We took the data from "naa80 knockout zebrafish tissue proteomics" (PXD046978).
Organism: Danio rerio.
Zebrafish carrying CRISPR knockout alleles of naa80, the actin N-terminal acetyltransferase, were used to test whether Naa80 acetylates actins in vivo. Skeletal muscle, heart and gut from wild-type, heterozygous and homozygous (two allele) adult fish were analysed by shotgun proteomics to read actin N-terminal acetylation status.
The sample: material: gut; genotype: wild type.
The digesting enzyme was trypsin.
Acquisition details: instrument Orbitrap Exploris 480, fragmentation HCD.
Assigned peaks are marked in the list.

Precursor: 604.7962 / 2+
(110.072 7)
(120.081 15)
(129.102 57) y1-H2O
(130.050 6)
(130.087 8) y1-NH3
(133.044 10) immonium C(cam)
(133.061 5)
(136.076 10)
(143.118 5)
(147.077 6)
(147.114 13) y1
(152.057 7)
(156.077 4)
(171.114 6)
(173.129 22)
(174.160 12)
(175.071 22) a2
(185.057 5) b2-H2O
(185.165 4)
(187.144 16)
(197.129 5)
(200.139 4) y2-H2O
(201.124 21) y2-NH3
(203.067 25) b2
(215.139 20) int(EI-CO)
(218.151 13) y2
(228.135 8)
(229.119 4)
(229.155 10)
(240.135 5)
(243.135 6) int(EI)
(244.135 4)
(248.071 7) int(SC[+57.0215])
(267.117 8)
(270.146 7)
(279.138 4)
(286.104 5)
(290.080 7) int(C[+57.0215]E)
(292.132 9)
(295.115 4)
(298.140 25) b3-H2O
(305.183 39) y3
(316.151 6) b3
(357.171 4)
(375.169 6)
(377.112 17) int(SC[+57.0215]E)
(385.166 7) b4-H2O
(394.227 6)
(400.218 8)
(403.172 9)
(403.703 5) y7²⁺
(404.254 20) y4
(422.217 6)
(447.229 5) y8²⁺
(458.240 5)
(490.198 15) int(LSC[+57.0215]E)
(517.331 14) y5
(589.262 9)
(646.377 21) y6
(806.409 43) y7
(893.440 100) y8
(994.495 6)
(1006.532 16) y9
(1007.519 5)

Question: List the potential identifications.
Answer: DSLSC[+57.0215]EIVSAK
Est. probability: 99%

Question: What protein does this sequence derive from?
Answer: Adenylyl cyclase-associated protein (cap1, Q6YBS2), residues 411 to 421.

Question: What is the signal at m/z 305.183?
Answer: The signal at m/z 305.183 corresponds to y3, namely the last 3 residues (SAK), charge 1+.

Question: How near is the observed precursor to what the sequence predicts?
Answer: Theory gives m/z 604.7950; the error is then +2.0 ppm.